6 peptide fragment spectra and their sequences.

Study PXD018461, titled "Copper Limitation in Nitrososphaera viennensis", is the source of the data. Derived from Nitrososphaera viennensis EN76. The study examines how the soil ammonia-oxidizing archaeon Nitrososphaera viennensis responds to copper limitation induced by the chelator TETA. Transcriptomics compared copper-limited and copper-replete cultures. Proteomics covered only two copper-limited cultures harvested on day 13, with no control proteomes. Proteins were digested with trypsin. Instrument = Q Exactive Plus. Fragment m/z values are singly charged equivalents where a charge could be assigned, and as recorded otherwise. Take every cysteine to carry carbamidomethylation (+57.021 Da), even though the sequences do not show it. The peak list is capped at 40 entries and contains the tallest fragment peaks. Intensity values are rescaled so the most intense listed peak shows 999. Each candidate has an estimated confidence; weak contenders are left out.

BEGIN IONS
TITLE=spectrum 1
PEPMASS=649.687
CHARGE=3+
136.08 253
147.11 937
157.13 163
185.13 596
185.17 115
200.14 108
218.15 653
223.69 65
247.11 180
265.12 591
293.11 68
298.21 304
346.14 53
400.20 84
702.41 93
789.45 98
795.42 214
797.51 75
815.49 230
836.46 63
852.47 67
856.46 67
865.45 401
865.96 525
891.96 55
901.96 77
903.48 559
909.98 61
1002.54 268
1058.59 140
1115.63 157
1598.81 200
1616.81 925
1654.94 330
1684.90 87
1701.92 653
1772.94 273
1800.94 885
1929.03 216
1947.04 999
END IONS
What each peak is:
y1	147.11
y2	218.15
y15	1654.94
b2	293.11
b14	1616.81
b15^2	865.45
b16	1800.94
y2-H2O	200.14
b3-H2O	346.14
b14-H2O	1598.81
b15-H2O^2	856.46
b16-H2O^2	891.96
a2	265.12
a16	1772.94
precursor	1947.04
int. AL-CO	157.13
int. AL	185.13
Y immonium	136.08
b15^2 M+1	865.96
Proposed peptides:
* EYAALRWEADRLAAIAK [90%]
Bond coverage: 4 of 16
Taxon: Nitrososphaera viennensis
Precursor neutral mass: 1946.039 Da

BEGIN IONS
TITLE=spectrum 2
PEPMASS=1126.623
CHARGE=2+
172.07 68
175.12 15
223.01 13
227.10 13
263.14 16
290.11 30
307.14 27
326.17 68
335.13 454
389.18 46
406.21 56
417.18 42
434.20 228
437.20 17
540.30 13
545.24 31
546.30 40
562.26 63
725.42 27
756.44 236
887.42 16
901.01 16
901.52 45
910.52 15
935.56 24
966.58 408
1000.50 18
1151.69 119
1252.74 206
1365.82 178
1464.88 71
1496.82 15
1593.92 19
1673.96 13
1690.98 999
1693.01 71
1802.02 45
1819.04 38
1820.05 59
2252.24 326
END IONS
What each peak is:
y1	175.12
y6	546.30
y8	756.44
y10	966.58
y12	1151.69
y13	1252.74
y14	1365.82
y15	1464.88
y16	1593.92
y17	1690.98
y18	1819.04
b2	172.07
b3	335.13
b4	434.20
b5	562.26
b8	887.42
b9	1000.50
b14	1496.82
y17-NH3	1673.96
y18-NH3	1802.02
y18-H2O^2	901.01
y18-NH3^2	901.52
b4-NH3	417.18
b5-NH3	545.24
a3	307.14
a4	406.21
precursor	2252.24
int. PE	227.10
int. YV	263.14
int. PEV	326.17
int. PEVIT	540.30
y18 M+1	1820.05
Proposed peptides:
* GNYVQPEVITGKPIPIGGSLGR [99%]
Bond coverage: 13 of 21
Taxon: Nitrososphaera viennensis
Precursor neutral mass: 2251.231 Da

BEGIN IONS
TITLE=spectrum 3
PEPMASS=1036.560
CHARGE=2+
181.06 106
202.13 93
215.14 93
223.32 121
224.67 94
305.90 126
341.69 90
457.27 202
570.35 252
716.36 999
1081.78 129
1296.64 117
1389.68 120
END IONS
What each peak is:
y6	716.36
y12	1389.68
b2	215.14
b4	457.27
b5	570.35
Proposed peptides:
* TILELIKESETVPNTEQK [90%]
Bond coverage: 5 of 17
Taxon: Nitrososphaera viennensis
Precursor neutral mass: 2071.105 Da

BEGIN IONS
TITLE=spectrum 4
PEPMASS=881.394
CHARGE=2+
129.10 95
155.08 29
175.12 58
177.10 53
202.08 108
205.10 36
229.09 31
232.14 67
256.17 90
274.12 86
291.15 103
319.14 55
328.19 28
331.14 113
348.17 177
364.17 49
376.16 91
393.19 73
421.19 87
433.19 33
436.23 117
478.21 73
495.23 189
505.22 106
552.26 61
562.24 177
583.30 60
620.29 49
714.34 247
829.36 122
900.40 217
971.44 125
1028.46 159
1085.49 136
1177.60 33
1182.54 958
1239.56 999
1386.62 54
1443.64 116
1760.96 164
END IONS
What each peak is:
y1	175.12
y2	232.14
y4	436.23
y5	583.30
y6	714.34
y7	829.36
y8	900.40
y9	971.44
y10	1028.46
y11	1085.49
y12	1182.54
y13	1239.56
y13^2	620.29
y14	1386.62
y15	1443.64
b4	319.14
b5	376.16
b6-H2O	505.22
b7-H2O	562.24
a4	291.15
a5	348.17
int. GP	155.08
int. GF-CO	177.10
int. GF	205.10
Proposed peptides:
* GGGFGFGPGGAADMFGFGR [99%]
Bond coverage: 14 of 18
Taxon: Nitrososphaera viennensis
Precursor neutral mass: 1760.773 Da

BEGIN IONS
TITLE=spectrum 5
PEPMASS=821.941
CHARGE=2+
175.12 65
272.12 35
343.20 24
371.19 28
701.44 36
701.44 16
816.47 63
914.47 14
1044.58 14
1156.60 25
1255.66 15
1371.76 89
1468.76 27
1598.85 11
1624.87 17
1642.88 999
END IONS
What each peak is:
y1	175.12
y6	701.44
y7	816.47
y9	1044.58
y12	1371.76
b3	272.12
b4	371.19
b14	1468.76
y8-NH3	914.47
y10-NH3	1156.60
y11-NH3	1255.66
a4	343.20
precursor	1642.88
Proposed peptides:
* VGDVVELDDRTGIVR [90%]
Bond coverage: 6 of 14
Taxon: Nitrososphaera viennensis
Precursor neutral mass: 1641.867 Da

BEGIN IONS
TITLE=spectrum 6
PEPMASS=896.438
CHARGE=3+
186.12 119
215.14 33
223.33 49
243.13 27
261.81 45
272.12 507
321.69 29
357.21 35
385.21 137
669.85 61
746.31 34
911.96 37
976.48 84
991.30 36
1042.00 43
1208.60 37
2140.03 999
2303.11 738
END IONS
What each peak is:
y11^2	669.85
y15^2	911.96
y16^2	976.48
y17^2	1042.00
y18	2140.03
y19	2303.11
y20^2	1208.60
b3	272.12
b4	385.21
a4	357.21
int. EL-CO	215.14
int. EL	243.13
Proposed peptides:
* AAELYGMEILEEGIEDRKSNYTR [90%]
Bond coverage: 7 of 22
Taxon: Nitrososphaera viennensis
Precursor neutral mass: 2686.292 Da